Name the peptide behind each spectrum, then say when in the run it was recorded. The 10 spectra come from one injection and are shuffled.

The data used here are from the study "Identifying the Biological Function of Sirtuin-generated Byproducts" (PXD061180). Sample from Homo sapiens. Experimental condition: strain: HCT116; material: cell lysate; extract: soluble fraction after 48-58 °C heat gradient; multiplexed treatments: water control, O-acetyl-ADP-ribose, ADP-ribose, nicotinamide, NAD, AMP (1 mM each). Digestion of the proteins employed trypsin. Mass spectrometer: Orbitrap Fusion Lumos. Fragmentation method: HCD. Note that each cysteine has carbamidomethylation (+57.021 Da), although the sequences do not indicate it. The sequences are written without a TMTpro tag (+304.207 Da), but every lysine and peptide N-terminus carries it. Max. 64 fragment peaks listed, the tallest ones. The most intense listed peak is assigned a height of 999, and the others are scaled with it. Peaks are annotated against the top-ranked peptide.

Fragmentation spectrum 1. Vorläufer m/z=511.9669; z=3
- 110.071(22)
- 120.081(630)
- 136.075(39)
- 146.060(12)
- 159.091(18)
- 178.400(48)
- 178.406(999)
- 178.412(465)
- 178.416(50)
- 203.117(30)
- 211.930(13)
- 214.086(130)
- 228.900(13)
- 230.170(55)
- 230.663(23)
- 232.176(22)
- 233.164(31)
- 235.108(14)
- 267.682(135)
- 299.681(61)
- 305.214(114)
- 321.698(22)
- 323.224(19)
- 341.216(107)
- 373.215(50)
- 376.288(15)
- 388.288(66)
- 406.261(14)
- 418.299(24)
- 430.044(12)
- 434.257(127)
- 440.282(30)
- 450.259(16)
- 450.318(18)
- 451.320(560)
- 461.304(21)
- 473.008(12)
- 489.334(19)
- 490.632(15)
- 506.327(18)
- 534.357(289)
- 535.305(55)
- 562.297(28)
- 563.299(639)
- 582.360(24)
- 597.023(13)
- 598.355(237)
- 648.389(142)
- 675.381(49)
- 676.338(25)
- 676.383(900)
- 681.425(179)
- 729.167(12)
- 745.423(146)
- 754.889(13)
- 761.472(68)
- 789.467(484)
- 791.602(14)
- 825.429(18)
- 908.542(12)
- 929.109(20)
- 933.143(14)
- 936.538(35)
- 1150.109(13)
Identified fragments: F immonium 120.081, y2-CH4SO²⁺ 267.682, y2²⁺ 299.681, tag ion 305.214, y3-CH4SO²⁺ 341.216, y3²⁺ 373.215, a1 406.261, b1 434.257, y1 451.320, parent-CH4SO³⁺ 490.632, y2-CH4SO 534.357, a2 535.305, b2 563.299, y2 598.355, a3 648.389, b3 676.383, y3-CH4SO 681.425, y3 745.423, a4 761.472, b4 789.467, a5 908.542, b5 936.538
Possible identities:
1) EELLFM[+15.9949]K [almost certain, 98%]
RT (min): 71.5

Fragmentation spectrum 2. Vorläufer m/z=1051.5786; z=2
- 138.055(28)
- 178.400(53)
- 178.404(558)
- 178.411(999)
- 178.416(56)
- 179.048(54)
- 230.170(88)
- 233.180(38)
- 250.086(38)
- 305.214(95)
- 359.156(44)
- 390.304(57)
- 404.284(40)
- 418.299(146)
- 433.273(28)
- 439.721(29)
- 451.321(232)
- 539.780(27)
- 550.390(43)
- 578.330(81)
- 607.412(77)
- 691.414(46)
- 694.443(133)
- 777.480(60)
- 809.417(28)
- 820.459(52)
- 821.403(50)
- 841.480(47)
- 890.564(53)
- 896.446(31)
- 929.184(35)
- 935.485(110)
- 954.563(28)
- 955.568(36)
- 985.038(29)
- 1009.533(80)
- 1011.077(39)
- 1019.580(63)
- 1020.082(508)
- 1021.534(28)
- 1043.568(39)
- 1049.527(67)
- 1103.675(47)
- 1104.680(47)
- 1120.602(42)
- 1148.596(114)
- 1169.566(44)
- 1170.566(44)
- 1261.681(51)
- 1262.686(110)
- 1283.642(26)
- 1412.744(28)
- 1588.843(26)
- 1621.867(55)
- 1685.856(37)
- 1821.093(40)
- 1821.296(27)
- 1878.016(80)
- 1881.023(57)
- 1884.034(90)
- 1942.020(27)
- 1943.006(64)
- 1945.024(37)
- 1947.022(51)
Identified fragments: tag ion 305.214, a1 390.304, b1 418.299, y1 451.321, y2 550.390, b2 578.330, y3 607.412, b3 691.414, y4 694.443, y5-CH4SO 777.480, b4 820.459, y5 841.480, y6-CH4SO 890.564, b5 935.485, y6 954.563, parent-CH4SO²⁺ 1019.580, a6 1021.534, b6 1049.527, y8-CH4SO 1103.675, y8-CH4SO iso1 1104.680, a7 1120.602, b7 1148.596, b8 1261.681
Possible identities:
1) ICLEDNVLM[+15.9949]SGVK [almost certain, 99%]
RT (min): 66.8

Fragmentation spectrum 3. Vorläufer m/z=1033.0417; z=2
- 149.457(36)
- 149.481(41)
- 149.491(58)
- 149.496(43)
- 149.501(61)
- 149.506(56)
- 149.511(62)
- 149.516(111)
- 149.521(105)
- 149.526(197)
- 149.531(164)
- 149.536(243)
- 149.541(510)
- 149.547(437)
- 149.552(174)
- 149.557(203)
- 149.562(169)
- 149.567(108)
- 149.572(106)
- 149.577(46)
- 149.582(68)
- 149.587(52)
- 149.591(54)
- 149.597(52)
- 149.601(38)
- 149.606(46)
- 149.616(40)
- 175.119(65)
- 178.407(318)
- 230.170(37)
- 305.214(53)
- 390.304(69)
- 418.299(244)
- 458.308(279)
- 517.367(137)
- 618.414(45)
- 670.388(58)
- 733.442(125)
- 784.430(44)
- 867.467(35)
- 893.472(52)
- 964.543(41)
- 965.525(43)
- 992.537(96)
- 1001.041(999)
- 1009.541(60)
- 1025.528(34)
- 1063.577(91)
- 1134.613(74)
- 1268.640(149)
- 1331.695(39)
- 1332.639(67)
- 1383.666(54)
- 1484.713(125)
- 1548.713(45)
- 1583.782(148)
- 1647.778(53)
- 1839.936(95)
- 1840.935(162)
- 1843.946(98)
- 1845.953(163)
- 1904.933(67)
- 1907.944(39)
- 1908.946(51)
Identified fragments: y1 175.119, tag ion 305.214, a1 390.304, b1 418.299, y4 458.308, b2 517.367, b3 618.414, y6 670.388, b4 733.442, y7 784.430, y8-CH4SO 867.467, b5 893.472, a6 964.543, b6 992.537, parent-CH4SO²⁺ 1001.041, y10-CH4SO 1009.541, b7 1063.577, b8 1134.613, y12-CH4SO 1268.640, b10-CH4SO 1331.695, y12 1332.639, y13-CH4SO 1383.666, y14-CH4SO 1484.713, y14 1548.713, y15-CH4SO 1583.782, y15 1647.778
Possible identities:
1) LVTDCVAAM[+15.9949]NPDAVLR [almost certain, 99%]
RT (min): 52.6

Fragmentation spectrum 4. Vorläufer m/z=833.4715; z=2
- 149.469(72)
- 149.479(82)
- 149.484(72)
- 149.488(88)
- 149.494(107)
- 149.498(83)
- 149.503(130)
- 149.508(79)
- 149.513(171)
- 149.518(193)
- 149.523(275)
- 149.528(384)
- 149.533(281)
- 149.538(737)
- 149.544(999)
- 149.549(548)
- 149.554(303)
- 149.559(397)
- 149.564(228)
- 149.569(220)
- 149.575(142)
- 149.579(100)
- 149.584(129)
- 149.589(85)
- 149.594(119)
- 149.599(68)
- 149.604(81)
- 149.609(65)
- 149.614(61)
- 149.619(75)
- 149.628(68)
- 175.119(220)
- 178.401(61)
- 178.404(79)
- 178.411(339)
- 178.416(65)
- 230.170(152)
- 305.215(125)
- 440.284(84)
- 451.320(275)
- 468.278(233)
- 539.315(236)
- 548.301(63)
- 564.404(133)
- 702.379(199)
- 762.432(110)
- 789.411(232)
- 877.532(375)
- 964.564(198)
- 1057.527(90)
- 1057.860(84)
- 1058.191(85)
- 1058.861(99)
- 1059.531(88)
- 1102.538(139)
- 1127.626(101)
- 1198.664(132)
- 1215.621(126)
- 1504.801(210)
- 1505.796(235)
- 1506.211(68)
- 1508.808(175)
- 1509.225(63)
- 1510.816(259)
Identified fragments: tag ion 305.215, a1 440.284, y1 451.320, b1 468.278, b2 539.315, y2 564.404, b3 702.379, b4 789.411, y5 877.532, y6 964.564, b7 1102.538, y7 1127.626, y8 1198.664, b8 1215.621
Possible identities:
1) YAYSPSEIK [almost certain, 99%]
RT (min): 27.5

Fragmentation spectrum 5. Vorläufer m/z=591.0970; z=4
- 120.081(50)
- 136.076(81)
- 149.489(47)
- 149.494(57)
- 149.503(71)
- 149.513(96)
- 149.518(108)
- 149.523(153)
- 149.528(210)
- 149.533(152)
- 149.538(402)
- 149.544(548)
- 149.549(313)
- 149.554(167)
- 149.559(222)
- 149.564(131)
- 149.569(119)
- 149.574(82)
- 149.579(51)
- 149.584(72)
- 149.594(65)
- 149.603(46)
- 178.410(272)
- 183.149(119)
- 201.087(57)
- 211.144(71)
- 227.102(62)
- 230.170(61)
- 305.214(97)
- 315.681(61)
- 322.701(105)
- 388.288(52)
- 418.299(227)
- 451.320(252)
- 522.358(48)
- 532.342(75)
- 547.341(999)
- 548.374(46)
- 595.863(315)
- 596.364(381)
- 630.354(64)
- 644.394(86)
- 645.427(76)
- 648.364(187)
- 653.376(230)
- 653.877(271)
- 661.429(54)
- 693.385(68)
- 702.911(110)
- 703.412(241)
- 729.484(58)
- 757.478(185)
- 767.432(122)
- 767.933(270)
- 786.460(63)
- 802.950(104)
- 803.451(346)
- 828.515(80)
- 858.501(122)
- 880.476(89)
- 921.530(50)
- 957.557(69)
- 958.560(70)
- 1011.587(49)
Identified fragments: tag ion 305.214, b1 418.299, y1 451.320, y2 522.358, b2 547.341, y8²⁺ 595.863, y8²⁺ iso1 596.364, b3 644.394, y9²⁺ 653.376, y9²⁺ iso1 653.877, y10²⁺ 702.911, a4 729.484, b4 757.478, y11²⁺ 767.432, y12²⁺ 802.950, b5 828.515, y6 921.530, b6 957.557, b6 iso1 958.560
Possible identities:
1) LEPLAEVDLRPQSSAK [almost certain, 99%]
RT (min): 60.5

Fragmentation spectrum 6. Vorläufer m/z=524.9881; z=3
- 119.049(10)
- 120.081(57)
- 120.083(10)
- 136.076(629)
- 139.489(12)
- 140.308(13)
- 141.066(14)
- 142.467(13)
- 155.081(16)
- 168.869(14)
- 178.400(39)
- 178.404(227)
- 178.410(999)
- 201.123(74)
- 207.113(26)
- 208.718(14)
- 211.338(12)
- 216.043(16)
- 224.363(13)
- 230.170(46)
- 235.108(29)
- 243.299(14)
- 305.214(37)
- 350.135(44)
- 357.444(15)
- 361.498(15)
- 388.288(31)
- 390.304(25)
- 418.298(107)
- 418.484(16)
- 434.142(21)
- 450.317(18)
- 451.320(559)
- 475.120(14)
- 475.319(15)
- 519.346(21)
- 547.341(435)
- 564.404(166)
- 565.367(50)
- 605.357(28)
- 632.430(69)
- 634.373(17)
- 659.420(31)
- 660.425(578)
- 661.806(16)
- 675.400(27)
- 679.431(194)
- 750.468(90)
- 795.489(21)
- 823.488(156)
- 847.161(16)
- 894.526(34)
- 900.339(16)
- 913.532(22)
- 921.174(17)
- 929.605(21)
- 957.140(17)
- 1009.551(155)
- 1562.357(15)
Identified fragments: Y immonium 136.076, internal-YA-CO 207.113, internal-YA 235.108, tag ion 305.214, internal-YAD 350.135, a1 390.304, b1 418.298, y1 451.320, a2 519.346, b2 547.341, y2 564.404, a3 632.430, b3 660.425, y3 679.431, y4 750.468, a4 795.489, b4 823.488, b5 894.526, y5 913.532, b6 1009.551
Possible identities:
1) LEIYADLK [almost certain, 99%]
RT (min): 68.7

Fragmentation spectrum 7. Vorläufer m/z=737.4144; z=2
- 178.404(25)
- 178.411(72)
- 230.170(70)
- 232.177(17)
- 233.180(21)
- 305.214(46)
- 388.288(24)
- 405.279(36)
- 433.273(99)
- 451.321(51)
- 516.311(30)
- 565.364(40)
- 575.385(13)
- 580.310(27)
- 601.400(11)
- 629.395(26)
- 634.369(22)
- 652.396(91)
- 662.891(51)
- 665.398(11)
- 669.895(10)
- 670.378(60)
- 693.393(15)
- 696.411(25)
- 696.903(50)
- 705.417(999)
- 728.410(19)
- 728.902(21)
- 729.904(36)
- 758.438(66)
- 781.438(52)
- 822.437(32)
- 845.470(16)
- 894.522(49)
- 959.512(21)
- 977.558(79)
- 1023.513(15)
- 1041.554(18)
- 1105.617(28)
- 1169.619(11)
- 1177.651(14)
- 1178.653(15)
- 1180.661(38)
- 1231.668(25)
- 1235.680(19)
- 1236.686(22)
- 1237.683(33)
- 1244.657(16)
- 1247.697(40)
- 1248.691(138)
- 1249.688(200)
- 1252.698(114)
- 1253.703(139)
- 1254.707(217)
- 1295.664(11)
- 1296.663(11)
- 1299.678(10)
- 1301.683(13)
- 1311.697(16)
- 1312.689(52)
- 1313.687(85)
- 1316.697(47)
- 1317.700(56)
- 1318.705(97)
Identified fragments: tag ion 305.214, a1 405.279, b1 433.273, y1 451.321, b2-CH4SO 516.311, y2 565.364, b2 580.310, b3-CH4SO 629.395, y3 652.396, a3 665.398, b3 693.393, parent-CH4SO²⁺ 705.417, parent-H2O²⁺ 728.410, parent-NH3²⁺ 728.902, b4-CH4SO 758.438, y4 781.438, b4 822.437, b5-CH4SO 845.470, y5 894.522, b6-CH4SO 959.512, y6-CH4SO 977.558, b6 1023.513, y6 1041.554
Possible identities:
1) QM[+15.9949]LESNK [almost certain, 99%]
RT (min): 11.1

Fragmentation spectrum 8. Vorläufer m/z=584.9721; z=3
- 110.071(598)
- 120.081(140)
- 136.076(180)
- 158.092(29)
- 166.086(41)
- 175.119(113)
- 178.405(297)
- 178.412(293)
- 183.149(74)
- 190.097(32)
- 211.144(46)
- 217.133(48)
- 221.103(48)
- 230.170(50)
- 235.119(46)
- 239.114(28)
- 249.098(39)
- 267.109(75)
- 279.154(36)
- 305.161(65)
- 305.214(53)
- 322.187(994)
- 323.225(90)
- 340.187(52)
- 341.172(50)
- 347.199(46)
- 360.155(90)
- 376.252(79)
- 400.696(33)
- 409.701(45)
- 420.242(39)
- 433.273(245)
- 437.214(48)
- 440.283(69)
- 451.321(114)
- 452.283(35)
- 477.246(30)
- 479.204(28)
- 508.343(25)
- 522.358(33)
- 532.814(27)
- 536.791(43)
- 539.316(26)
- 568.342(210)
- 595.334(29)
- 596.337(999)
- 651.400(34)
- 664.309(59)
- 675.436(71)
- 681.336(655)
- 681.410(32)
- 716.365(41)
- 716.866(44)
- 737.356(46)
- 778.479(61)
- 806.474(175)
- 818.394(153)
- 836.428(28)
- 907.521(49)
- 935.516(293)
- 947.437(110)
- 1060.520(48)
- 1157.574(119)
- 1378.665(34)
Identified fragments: H immonium 110.071, F immonium 120.081, Y immonium 136.076, y1-NH3 158.092, y1 175.119, internal-PL-CO 183.149, internal-PL 211.144, internal-HP 235.119, internal-EH-CO 239.114, internal-EH-H2O 249.098, internal-EH 267.109, y2-NH3 305.161, tag ion 305.214, y2 322.187, internal-PLE 340.187, y5²⁺ 341.172, internal-PFD 360.155, b1 376.252, y6-H2O²⁺ 400.696, y6²⁺ 409.701, b2 433.273, y3 437.214, internal-PLEH 477.246, b7²⁺ 536.791, a3 568.342, b3 596.337, y5-NH3 664.309, y5 681.336, b10²⁺ 716.365, b10²⁺ iso1 716.866, a5 778.479, b5 806.474, y6 818.394, a6 907.521, b6 935.516, y7 947.437, y8 1060.520, y9 1157.574
Possible identities:
1) AGYPLEHPFDFR [almost certain, 99%]
RT (min): 51.5

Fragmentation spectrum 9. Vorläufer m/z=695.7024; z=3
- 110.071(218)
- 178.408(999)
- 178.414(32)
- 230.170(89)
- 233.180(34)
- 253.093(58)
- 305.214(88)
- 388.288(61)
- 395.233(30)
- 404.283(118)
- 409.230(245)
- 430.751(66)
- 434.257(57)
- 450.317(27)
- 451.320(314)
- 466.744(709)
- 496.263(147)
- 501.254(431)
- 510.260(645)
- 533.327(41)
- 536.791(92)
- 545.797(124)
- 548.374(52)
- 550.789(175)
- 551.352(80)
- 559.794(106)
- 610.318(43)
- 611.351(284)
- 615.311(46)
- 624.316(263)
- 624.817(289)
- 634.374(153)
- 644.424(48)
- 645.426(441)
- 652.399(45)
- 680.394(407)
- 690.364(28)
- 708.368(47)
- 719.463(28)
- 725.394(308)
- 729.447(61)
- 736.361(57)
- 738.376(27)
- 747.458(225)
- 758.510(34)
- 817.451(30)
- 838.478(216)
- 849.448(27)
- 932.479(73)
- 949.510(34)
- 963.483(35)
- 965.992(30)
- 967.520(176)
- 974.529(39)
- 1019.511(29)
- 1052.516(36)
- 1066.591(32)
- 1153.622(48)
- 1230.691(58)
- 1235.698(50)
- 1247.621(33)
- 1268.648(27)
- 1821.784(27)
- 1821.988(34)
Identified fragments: H immonium 110.071, internal-HD 253.093, tag ion 305.214, b1 404.283, b4²⁺ 409.230, y1 451.320, b5²⁺ 466.744, b6-H2O²⁺ 501.254, b6²⁺ 510.260, b7-H2O²⁺ 550.789, b2 551.352, b7²⁺ 559.794, y2 611.351, b8-H2O²⁺ 615.311, b8²⁺ 624.316, b8²⁺ iso1 624.817, a3 652.399, b3 680.394, y3-NH3 708.368, y3 725.394, b4 817.451, y4 838.478, b5 932.479, y5-H2O 949.510, y5 967.520, b6 1019.511, y6 1066.591, y7 1153.622, b8 1247.621, y8 1268.648
Possible identities:
1) VFEHDSVELNCK [almost certain, 99%]
RT (min): 32.5

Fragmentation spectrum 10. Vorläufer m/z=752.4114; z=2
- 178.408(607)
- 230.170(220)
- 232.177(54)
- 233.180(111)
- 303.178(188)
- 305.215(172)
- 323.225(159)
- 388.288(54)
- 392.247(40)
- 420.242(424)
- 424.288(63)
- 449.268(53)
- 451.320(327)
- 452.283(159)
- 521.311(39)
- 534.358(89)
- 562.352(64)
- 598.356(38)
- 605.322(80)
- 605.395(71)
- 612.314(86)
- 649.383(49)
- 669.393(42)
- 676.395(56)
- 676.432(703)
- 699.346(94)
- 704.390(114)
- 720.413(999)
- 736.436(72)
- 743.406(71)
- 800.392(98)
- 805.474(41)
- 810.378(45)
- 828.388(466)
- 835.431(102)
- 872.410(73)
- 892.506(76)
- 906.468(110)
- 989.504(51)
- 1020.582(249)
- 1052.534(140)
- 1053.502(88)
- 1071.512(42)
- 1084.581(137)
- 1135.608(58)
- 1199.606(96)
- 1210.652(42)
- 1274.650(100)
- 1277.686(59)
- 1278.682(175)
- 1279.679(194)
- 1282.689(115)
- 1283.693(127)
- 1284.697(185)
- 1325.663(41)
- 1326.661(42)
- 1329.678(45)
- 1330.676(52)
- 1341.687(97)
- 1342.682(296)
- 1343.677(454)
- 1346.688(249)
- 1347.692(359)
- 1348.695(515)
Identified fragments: tag ion 305.215, a1 424.288, y1 451.320, b1 452.283, y2-NH3 562.352, b2 612.314, y3 676.432, b3 699.346, parent-H2O²⁺ 743.406, a4 800.392, y4 805.474, b4-H2O 810.378, b4 828.388, y5 892.506, y6 1052.534, b6 1053.502
Possible identities:
1) FCSEPQK [almost certain, 99%]
RT (min): 15.4